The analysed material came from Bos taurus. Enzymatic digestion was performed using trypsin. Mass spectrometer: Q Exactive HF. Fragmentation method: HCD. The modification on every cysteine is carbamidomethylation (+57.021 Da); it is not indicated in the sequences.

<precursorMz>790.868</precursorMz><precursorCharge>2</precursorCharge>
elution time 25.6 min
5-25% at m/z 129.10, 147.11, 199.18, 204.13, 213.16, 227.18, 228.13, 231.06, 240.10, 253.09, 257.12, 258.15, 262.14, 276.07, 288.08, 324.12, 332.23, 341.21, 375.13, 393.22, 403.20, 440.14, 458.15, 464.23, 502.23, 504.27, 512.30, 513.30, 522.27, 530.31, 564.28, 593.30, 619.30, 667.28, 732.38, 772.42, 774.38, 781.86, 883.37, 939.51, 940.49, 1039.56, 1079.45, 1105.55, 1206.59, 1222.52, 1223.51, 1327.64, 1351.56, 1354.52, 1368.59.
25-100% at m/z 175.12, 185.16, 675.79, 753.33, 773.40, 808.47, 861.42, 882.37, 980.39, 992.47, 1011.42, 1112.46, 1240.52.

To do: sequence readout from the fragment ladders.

The precursor ion (m/z 790.868, charge 2+) has a neutral mass of 1579.721 Da.

Reading the y ions from the C-terminus, with water plus a proton (19.018) as the start:
y1 175.12: +156.10 = R
y3 393.22: +218.10 = a gap (could be A + F, in either order)
y4 522.27: +129.05 = E
y5 593.30: +71.03 = A
y6 753.33: +160.03 = C(+57.02)
y7 882.37: +129.04 = E
y8 1011.42: +129.05 = E
y9 1112.46: +101.04 = T
y10 1240.52: +128.06 = Q
y11 1368.59: +128.07 = Q
The last y ion falls 212.14 short of MH+, which corresponds to a gap (could be L/I + V, in either order)

b series, N-terminal residue first, counted from a proton (1.007):
b2 213.16: +212.15 = a gap (could be L/I + V, in either order)
b3 341.21: +128.05 = Q

Putting the steps together: [212.15]QQTEECAE[218.10]R. This is not a full sequence.

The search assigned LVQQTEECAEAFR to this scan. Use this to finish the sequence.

Gap 212.15 -> LV (212.152)
Gap 218.10 -> AF (218.106)
The whole peptide comes to 1579.730 Da, against 1579.721 measured.

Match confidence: 0.99
Fragment matches: y(1) 175.12, a(2) 185.16, b(2) 213.16, b(3) 341.21, y(3) 393.22, y(4) 522.27, y(5) 593.30, y(11)-H2O++ 675.79, y(6) 753.33, precursor-H2O++ 781.86, y(7) 882.37, y(8) 1011.42, y(9) 1112.46, y(10)-H2O 1222.52, y(10)-NH3 1223.51, y(10) 1240.52, y(11)-NH3 1351.56, y(11) 1368.59